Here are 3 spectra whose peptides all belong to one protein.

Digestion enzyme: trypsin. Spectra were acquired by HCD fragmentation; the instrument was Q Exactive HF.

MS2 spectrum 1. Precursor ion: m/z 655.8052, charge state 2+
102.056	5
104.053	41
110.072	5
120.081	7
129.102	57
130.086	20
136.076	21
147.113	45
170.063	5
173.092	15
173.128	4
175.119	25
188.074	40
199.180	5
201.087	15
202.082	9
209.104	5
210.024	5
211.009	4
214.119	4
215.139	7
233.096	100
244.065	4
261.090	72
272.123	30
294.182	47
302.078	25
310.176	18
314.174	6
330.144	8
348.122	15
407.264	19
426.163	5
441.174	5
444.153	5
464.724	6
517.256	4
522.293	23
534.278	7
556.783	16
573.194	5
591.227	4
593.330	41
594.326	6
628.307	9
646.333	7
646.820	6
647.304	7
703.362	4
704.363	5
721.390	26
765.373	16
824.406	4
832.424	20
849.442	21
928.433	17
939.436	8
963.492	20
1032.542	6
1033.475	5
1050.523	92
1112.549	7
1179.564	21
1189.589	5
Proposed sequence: MESNQQADLFK, 0.99
Peak annotations: 102.06 is immonium E, 104.05 is immonium M, 120.08 is immonium F, 129.10 is y1-H2O, 130.09 is y1-NH3, 147.11 is y1, 202.08 is SN internal, 233.10 is a2, 261.09 is b2, 294.18 is y2, 348.12 is b3, 407.26 is y3, 444.15 is b4-H2O, 517.26 is y9-NH3^2+, 522.29 is y4, 573.19 is b5-NH3, 593.33 is y5, 704.36 is y6-NH3, 721.39 is y6, 832.42 is y7-NH3, 849.44 is y7, 963.49 is y8, 1050.52 is y9, 1179.56 is y10

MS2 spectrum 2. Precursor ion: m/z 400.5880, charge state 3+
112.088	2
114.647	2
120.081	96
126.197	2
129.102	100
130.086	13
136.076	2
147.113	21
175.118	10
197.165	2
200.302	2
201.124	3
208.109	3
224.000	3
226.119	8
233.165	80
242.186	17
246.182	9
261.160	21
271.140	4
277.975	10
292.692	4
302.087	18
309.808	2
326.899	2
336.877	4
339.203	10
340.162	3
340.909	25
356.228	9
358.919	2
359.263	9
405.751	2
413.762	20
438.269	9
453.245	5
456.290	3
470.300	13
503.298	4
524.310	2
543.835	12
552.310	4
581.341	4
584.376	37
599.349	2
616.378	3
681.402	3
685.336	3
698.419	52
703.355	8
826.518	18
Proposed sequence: LFLKNPQLVK, 0.99
Peak annotations: 120.08 is immonium F, 129.10 is y1-H2O, 130.09 is y1-NH3, 147.11 is y1, 226.12 is PQ internal, 233.17 is a2, 242.19 is LK internal, 246.18 is y2, 261.16 is b2, 292.69 is y5^2+, 339.20 is PQL internal, 340.16 is NPQ internal, 356.23 is b3-H2O, 359.26 is y3, 413.76 is y7^2+, 438.27 is PQLV internal, 453.25 is NPQL internal, 470.30 is y8^2+, 503.30 is FLKN internal, 543.84 is y9^2+, 584.38 is y5, 599.35 is b5-NH3, 616.38 is b5, 681.40 is y6-NH3, 698.42 is y6, 826.52 is y7

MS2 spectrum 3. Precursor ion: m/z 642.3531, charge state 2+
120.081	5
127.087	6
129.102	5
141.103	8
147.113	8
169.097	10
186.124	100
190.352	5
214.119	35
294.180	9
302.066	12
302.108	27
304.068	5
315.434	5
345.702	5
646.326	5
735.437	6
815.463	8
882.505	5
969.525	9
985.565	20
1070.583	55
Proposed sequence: NVTSFTNLIFK, 0.99
Peak annotations: 120.08 is immonium F, 129.10 is y1-H2O, 147.11 is y1, 186.12 is a2, 214.12 is b2, 294.18 is y2, 735.44 is y6, 882.51 is y7, 1070.58 is y9

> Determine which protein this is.
ATP-dependent helicase/nuclease subunit A (addA, A0A3Q8C8E3, Liquorilactobacillus hordei).

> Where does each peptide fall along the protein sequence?
NVTSFTNLIFK (477-487), MESNQQADLFK (970-980), LFLKNPQLVK (1133-1142).

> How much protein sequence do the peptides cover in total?
They account for 32 of the protein's 1245 residues (3%).